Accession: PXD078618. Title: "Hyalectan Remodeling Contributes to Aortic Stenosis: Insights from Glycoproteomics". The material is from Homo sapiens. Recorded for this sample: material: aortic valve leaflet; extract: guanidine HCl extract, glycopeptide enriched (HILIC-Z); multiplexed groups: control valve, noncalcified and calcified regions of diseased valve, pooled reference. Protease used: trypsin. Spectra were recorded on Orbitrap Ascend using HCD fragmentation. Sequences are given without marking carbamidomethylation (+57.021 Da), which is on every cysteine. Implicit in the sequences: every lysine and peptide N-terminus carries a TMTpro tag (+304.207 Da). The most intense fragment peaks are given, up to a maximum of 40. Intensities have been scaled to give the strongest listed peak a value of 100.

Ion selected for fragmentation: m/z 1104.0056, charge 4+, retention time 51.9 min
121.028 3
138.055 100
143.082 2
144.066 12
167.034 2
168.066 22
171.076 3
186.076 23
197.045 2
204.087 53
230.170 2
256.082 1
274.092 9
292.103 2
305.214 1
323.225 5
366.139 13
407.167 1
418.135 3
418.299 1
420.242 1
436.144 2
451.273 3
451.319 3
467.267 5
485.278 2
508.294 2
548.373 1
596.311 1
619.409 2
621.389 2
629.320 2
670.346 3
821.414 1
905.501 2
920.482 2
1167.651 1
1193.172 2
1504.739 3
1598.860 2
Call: no peptide assigned